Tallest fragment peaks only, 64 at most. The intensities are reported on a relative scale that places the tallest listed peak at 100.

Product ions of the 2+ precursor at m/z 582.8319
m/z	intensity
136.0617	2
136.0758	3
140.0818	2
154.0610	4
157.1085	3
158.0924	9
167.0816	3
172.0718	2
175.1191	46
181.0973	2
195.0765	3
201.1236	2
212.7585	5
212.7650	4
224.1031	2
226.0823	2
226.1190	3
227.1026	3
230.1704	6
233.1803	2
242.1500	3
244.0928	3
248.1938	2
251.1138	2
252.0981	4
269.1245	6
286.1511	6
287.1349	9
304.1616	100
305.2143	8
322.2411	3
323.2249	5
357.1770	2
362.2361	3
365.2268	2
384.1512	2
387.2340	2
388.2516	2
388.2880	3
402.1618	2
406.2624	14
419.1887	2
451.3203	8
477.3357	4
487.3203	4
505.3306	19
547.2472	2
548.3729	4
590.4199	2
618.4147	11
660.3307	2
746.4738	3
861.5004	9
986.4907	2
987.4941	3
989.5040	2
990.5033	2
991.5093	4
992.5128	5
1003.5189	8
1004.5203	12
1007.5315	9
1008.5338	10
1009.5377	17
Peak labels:
175.1191: y1
304.1616: y2
419.1887: y3
547.2472: y4
660.3307: y5
406.2624: b1
505.3306: b2
618.4147: b3
746.4738: b4
861.5004: b5
157.1085: y1-H2O
158.0924: y1-NH3
286.1511: y2-H2O
287.1349: y2-NH3
402.1618: y3-NH3
487.3203: b2-H2O
477.3357: a2
590.4199: a3
242.1500: LQ internal
244.0928: QD internal
357.1770: LQD internal
305.2143: cleaved tag
Possible peptides:
1) (tmtpro)-TVLQDER | 99%
Modified residues: a TMTpro tag on the N-terminus | Formula: C43[13C]7H86N12[15N]2O17 | Explained intensity: 61% | Neutral mass: 1163.649 Da | Stretches of unproven order: none

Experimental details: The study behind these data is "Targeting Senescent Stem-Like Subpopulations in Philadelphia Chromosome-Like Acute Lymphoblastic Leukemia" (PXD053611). Organism of origin: Mus musculus. Sample details: run type: fraction series; material: leukemia cells from xenograft; health: CRLF2-rearranged Ph-like B-cell acute lymphoblastic leukemia; treatment: ruxolitinib in vivo; extract: TiO2 phosphopeptide enrichment; mixed channels: ruxolitinib 0, 3, 7, 28, 56 days in two xenograft models; fraction: 15. Cleavage enzyme: trypsin. The spectra come from Q Exactive HF, and fragmentation was by HCD.